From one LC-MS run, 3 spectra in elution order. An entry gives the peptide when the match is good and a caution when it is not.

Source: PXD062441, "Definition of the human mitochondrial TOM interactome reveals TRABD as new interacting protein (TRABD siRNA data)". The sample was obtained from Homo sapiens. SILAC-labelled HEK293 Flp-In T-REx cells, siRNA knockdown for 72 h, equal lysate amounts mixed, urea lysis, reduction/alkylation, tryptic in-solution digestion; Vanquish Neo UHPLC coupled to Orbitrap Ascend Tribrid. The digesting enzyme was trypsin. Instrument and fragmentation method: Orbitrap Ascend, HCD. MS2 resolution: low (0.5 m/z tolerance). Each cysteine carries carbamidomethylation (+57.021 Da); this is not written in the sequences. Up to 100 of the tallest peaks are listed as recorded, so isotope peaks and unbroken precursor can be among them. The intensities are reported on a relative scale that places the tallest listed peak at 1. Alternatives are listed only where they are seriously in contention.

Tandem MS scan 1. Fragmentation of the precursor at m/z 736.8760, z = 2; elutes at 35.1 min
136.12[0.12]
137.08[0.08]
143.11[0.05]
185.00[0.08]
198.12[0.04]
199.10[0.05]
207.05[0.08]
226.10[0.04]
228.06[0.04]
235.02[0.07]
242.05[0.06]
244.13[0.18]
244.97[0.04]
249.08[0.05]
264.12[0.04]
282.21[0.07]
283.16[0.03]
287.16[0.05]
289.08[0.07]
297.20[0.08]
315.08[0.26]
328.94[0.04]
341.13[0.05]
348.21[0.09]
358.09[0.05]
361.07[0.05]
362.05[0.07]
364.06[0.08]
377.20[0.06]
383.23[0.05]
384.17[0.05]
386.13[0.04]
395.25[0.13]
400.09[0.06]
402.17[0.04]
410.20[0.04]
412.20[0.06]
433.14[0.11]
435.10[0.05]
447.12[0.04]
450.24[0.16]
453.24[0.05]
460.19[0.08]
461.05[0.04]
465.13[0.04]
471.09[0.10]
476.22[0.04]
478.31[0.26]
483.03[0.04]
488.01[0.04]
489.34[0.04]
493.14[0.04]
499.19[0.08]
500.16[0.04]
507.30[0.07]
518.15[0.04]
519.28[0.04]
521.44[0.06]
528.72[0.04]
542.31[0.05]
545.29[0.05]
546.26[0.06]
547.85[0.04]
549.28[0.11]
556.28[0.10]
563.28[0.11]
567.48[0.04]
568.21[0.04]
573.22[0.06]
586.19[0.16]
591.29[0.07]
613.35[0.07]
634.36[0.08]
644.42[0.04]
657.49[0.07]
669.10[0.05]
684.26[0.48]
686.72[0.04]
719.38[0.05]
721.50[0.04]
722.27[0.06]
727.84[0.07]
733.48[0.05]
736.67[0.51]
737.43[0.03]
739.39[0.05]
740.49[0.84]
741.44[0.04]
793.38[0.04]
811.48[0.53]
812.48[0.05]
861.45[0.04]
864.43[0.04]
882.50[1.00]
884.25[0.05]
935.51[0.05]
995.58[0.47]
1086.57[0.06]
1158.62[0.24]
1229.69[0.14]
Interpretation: SGVAYIAAPSGSAADK[Label:13C(6)15N(2)]
Probability: 0.99
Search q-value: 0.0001
Protein match: Bifunctional purine biosynthesis protein ATIC (ATIC, P31939)
Location: 554-569
Order not shown by the fragments: S1-V3, P9-S10, A13-K16
Fragment ions: Imm-Y 136.12, b3-18 226.10, b3 244.13, a4 287.16, b4-18 297.20, b4 315.08, y4-17 395.25, y4 412.20, a5 450.24, b5-18 460.19, b5 478.31, y5 499.19, y5 iso1 500.16, y6 556.28, a6 563.28, b6 591.29, a7 634.36, b7-18 644.42, b8 733.48, y8 740.49, y8 iso1 741.44, y9-18 793.38, y9 811.48, y10-18 864.43, y10 882.50, y11 995.58, y12 1158.62, y13 1229.69

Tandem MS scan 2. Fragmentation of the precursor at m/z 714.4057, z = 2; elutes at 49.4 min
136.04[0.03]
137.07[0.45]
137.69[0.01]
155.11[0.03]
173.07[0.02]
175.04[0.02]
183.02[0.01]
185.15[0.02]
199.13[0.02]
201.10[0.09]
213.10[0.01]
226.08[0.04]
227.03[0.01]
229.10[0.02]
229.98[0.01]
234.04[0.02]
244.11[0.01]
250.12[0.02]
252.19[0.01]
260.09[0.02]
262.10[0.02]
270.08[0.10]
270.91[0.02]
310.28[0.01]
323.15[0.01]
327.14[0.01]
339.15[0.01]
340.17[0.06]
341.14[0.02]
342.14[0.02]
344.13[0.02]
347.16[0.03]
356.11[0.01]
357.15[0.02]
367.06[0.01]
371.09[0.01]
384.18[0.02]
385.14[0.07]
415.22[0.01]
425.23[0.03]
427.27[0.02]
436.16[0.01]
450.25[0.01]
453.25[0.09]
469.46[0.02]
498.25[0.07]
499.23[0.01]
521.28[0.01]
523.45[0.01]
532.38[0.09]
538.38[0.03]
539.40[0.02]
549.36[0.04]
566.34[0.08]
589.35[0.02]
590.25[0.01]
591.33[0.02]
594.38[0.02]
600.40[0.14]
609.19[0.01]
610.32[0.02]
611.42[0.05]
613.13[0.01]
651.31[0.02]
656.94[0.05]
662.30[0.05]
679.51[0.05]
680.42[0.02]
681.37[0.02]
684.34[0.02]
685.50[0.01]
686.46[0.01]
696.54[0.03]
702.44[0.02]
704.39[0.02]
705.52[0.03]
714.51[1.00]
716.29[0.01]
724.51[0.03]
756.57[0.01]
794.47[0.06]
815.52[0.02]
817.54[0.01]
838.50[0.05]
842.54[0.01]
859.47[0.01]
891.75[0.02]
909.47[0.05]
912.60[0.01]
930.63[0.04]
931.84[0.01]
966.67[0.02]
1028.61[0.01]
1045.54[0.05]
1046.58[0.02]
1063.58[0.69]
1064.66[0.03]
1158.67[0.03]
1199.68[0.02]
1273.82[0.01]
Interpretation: DLK[Label:13C(6)15N(2)]PQNLLIDDK[Label:13C(6)15N(2)]
Probability: 0.99
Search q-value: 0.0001
Protein match: Cyclin-dependent kinase 1 (CDK1, P06493)
Location: 128-139
Order not shown by the fragments: none
Fragment ions: y1-18 137.07, y1 155.11, a2 201.10, b2 229.10, y2 270.08, b3-18 347.16, y3 385.14, y4 498.25, y4 iso1 499.23, y9^2 532.38, y5-17 594.38, y10^2 600.40, y5 611.42, y11^2 656.94, b6 704.39, y6 724.51, b7 817.54, y7 838.50, b8 930.63, y8 966.67, y9-18 1045.54, y9 1063.58, y9 iso1 1064.66, b10 1158.67, y10 1199.68

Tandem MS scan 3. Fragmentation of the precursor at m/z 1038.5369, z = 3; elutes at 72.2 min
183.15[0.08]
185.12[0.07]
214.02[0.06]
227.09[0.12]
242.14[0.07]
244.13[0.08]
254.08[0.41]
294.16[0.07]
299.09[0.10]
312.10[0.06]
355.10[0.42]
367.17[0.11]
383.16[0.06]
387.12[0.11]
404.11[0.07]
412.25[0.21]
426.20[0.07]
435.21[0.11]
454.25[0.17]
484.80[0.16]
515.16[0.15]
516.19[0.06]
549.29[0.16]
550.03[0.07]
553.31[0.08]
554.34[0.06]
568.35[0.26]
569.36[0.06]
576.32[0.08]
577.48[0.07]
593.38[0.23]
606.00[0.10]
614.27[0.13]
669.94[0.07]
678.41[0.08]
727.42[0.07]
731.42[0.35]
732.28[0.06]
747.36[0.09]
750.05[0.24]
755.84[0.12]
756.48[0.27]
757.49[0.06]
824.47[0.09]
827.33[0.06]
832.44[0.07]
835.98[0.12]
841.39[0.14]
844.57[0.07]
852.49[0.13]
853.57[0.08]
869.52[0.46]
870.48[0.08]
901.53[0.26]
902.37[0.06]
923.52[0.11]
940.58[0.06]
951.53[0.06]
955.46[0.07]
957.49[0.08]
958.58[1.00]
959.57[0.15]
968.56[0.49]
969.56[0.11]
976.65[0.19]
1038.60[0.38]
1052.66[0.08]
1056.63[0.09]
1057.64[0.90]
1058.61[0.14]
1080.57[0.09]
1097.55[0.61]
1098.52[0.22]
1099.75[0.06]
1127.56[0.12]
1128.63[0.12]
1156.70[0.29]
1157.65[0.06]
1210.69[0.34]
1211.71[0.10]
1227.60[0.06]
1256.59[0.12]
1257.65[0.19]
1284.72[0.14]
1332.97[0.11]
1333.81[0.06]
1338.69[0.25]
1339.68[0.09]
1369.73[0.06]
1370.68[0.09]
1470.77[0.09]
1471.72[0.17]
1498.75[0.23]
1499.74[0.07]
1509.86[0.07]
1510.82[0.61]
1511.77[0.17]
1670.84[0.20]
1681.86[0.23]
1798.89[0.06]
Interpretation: no reliable match